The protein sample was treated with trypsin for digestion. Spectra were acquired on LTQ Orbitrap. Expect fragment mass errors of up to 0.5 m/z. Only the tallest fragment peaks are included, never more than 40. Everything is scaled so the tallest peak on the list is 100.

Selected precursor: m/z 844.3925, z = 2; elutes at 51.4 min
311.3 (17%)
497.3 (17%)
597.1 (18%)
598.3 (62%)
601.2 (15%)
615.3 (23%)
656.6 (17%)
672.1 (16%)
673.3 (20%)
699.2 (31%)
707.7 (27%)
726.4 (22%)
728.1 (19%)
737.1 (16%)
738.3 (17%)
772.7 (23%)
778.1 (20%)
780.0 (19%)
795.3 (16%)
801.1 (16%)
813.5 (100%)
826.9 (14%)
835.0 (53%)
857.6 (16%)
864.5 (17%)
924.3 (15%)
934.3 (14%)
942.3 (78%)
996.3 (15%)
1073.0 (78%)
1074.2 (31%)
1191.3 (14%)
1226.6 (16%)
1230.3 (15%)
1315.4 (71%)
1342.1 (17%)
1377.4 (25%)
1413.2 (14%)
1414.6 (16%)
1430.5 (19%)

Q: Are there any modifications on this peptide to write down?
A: Yes. Present: a heavy SILAC label on K15.

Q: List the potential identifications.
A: {"SWVNQMESQTGEASK[+6.0201]": 0.99}

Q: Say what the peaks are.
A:
| m/z | ion |
|---|---|
| 311.3 | y3 |
| 497.3 | y5 |
| 597.1 | b5-H2O |
| 598.3 | y6 |
| 601.2 | y11^2+ |
| 615.3 | b5 |
| 726.4 | y7 |
| 801.1 | y14^2+ |
| 813.5 | y8 |
| 835.0 | precursor-H2O^2+ |
| 942.3 | y9 |
| 1191.3 | b10 |
| 1315.4 | y12 |
| 1377.4 | b12 |
| 1414.6 | y13 |
| 1430.5 | b13-H2O |

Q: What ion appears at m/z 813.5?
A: The signal at m/z 813.5 corresponds to y8, namely the last 8 residues (SQTGEASK), charge 1+.